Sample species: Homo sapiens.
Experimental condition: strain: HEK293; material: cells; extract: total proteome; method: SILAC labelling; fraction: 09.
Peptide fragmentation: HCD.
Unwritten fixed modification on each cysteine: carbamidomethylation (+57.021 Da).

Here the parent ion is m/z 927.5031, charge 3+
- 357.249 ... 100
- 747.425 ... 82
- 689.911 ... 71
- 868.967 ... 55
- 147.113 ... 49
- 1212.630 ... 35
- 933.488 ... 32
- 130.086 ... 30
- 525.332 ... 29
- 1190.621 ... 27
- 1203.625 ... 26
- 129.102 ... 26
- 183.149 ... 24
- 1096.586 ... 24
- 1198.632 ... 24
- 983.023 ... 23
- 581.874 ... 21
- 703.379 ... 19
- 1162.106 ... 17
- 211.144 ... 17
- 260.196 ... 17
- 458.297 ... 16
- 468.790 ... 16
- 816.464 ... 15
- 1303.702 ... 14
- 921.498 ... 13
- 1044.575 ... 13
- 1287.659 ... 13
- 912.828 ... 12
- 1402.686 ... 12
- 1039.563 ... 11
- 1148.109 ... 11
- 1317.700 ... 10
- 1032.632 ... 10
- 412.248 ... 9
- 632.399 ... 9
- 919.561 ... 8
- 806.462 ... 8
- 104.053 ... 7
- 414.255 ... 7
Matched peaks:
147.113 y1
260.196 y2
357.249 y3
458.297 y4
703.379 y7
816.464 y8
1044.575 y10
1287.659 y12
1402.686 y13
414.255 b3
412.248 b7²⁺
468.790 b8²⁺
525.332 b9²⁺
581.874 b10²⁺
632.399 b11²⁺
689.911 b12²⁺
747.425 b13²⁺
868.967 b15²⁺
933.488 b16²⁺
983.023 b17²⁺
1039.563 b18²⁺
1096.586 b20²⁺
1162.106 b21²⁺
1212.630 b22²⁺
1317.700 b24²⁺
129.102 y1-H2O
130.086 y1-NH3
806.462 b7-NH3
1032.632 b9-NH3
1203.625 b22-H2O²⁺
921.498 parent-H2O³⁺
183.149 int PL-CO
211.144 int PL
104.053 imm M
Possible sequences:
- TRRPNVVLLLTDDQDEVLGGMTPLK - 99%
Formula: C120H206N34O39S; Calculated mass: 2779.4902 Da; Matched intensity: 90%; Bond coverage: 17 of 24; Protein match: N-acetylglucosamine-6-sulfatase (GNS, P15586); Location: 44-68; Protein's organism: Homo sapiens; Precursor neutral mass: 2779.487 Da; Order taken from the database: T1-R3, P4-V7, Q14-D15